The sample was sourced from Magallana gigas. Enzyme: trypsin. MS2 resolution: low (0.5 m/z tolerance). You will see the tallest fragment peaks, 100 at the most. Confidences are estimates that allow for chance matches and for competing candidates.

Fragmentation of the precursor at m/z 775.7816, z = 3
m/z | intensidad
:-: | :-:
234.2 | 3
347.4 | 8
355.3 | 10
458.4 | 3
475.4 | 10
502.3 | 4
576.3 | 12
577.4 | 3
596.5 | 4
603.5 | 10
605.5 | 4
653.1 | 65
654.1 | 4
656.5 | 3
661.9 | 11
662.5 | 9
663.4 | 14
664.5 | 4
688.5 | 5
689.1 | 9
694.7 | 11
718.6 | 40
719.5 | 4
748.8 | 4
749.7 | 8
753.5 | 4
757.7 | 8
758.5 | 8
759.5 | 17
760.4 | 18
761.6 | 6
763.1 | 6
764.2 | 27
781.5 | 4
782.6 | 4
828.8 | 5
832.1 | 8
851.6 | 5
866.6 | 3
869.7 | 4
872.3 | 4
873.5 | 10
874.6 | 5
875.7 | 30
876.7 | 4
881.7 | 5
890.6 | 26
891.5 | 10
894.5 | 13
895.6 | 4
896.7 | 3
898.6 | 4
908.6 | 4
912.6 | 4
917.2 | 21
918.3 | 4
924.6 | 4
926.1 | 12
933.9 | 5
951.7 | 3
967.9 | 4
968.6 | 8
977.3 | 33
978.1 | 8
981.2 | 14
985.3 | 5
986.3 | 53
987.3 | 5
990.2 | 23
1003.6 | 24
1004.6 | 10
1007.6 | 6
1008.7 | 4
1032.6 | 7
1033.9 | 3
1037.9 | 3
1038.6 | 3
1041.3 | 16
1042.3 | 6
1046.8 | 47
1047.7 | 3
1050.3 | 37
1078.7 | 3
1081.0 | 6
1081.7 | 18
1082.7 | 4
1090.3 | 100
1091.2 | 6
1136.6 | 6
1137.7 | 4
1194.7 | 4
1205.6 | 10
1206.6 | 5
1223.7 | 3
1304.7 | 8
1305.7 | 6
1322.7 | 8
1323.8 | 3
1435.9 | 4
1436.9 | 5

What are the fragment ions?
y2 +SK = 234.2; y3 +L = 347.4; y4 +Q = 475.4; y5 +T = 576.3; y6 +S = 663.4; y8 +LN = 890.6; y9 +I = 1003.6; y18(2+) = 986.3; y19(2+) +Q = 1050.3; b3 +IIQ = 355.3; b7 = 781.5; b9 +IL = 1007.6; b10 +E = 1136.6; b11 +S = 1223.7; b12 +V = 1322.7; b12(2+) = 661.9; b13 +I = 1435.9; b13(2+) = 718.6; b15(2+) +LN = 832.1; b16(2+) +S = 875.7; b17(2+) +T = 926.1; b18(2+) +Q = 990.2; b19(2+) +L = 1046.8; b20(2+) +S = 1090.3; y7-NH3 = 760.4; y8-NH3 = 873.5; y14-H2O(2+) = 764.2; y18-H2O(2+) = 977.3; y19-H2O(2+) = 1041.3; b11-H2O = 1205.6; b11-H2O(2+) = 603.5; b12-H2O = 1304.7; b12-H2O(2+) = 653.1; b17-H2O(2+) = 917.2; b18-H2O(2+) = 981.2; a7 = 753.5; b8 or y16(2+) = 894.5; y5 M+1 = 577.4; y6 M+1 = 664.5; y7-NH3 M+1 = 761.6; y8-NH3 M+1 = 874.6; y8 M+1 = 891.5; y9 M+1 = 1004.6; b9 M+1 = 1008.7; b10 M+1 = 1137.7; b11-H2O M+1 = 1206.6; b12 M+1 = 1323.8

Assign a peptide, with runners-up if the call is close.
- IIQPSLEILESVILNSTQLSK (confident, 99%)

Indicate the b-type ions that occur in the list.
b3, b7, b9, b10, b11, b12, b13, b15, b16, b17, b18, b19 and b20.

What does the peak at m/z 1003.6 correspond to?
Ion: y9. m/z: 1003.6. Corresponds to the last 9 residues (ILNSTQLSK), charge 1+.

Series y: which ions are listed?
y2, y3, y4, y5, y6, y8, y9, y18 and y19.